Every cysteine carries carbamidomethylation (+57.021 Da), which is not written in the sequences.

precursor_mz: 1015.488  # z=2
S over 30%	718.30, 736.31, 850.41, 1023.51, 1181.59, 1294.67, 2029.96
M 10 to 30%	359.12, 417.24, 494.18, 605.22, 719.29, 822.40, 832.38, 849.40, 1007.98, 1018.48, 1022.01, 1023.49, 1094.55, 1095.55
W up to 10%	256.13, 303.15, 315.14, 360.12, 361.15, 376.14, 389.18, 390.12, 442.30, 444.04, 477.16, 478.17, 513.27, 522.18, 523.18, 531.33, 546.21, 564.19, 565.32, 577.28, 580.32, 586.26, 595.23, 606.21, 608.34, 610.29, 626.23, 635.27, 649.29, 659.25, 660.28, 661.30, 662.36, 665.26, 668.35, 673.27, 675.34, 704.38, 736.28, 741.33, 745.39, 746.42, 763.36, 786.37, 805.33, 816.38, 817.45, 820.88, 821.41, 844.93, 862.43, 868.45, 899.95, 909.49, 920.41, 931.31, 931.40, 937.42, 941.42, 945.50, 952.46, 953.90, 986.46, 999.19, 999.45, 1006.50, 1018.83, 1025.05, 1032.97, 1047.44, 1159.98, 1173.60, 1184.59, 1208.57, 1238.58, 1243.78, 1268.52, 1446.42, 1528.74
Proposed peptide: DENYTLISADYSQIELR, 0.99
Formula: C88H136N22O33; Explained intensity: 39%; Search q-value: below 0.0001; Source protein: DNA polymerase I (polA, A5FJH6); Organism: Flavobacterium johnsoniae
Ion assignments: y10 (1181.59), b6 (736.31), b6-H2O (718.30), y11 (1294.67), y8 (1023.51), b7-NH3 (832.38), b7 (849.40), b6-NH3 (719.29), b3 (359.12), y9 iso1 (1095.55), b5-H2O (605.22), y3 (417.24), y9 (1094.55), b4 (522.18), precursor-H2O^2 (1006.50), a7 (821.41), y12^2 (704.38)

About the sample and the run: Derived from Flavobacterium johnsoniae. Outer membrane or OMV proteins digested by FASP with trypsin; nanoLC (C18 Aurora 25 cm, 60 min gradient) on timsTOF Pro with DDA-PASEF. The sample: medium: CYE medium. For digestion, trypsin was used. The mass spectrometer was timsTOF Pro.